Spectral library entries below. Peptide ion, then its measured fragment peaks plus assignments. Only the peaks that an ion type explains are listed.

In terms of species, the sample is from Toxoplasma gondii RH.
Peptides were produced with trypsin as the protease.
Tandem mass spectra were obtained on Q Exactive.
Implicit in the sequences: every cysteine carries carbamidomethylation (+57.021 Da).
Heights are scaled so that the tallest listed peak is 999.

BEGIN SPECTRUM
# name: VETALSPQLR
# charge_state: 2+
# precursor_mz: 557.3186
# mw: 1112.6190
M/Z       int       Ion
-----------------------------
84.045    685       Imm-E-H2O
86.097    999       Imm-L/I
101.071   361       Imm-Q
102.055   216       Imm-E
158.093   120       y(1)-NH3
175.120   479       y(1)
201.123   727       a(2)
229.119   473       b(2)
312.156   185       b(3)-H2O
330.167   120       b(3)
496.290   92        y(4)-NH3
513.315   445       y(4)
600.347   711       y(5)
713.432   482       y(6)
784.465   248       y(7)
885.514   406       y(8)
END SPECTRUM
Estimated confidence: 99%

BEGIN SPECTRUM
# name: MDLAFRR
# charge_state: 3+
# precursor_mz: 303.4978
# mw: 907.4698
M/Z       int       Ion
-----------------------------
86.096    999       Imm-L/I
88.039    31        Imm-D
104.053   446       Imm-M
112.087   86        Imm-R-NH3
120.081   64        Imm-F
175.119   236       y(1)
201.123   423       int DL-CO
229.118   124       int DL
275.166   103       y(4)++
314.193   34        y(2)-NH3
323.191   16        y(5)-NH3++
331.708   249       y(5)++
389.221   181       y(6)++
461.260   97        y(3)-NH3
478.291   33        y(3)
532.300   138       y(4)-NH3
549.328   34        y(4)
END SPECTRUM
Estimated confidence: 99%

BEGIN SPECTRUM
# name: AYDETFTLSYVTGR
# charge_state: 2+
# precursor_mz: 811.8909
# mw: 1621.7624
M/Z       int       Ion
-----------------------------
120.081   401       Imm-F
136.076   999       Imm-Y
158.093   83        y(1)-NH3
175.119   308       y(1)
201.124   82        int LS
207.113   846       a(2)
217.081   90        int DE-CO
221.129   62        int TF-CO
232.141   116       y(2)
235.108   268       b(2)
245.077   325       int DE
249.124   69        int TF
251.104   64        int SY
279.098   223       int YD
316.164   101       y(3)-NH3
328.114   227       int DET-H2O
333.189   253       y(3)
346.126   204       int DET
350.135   342       b(3)
408.142   69        int YDE
432.258   243       y(4)
595.321   265       y(5)
682.355   709       y(6)
795.439   476       y(7)
878.468   69        y(8)-H2O
896.486   920       y(8)
1025.540  55        y(9)-H2O
1043.554  640       y(9)
1126.601  64        y(10)-H2O
1144.603  458       y(10)
1273.643  178       y(11)
1388.670  296       y(12)
END SPECTRUM
Estimated confidence: 99%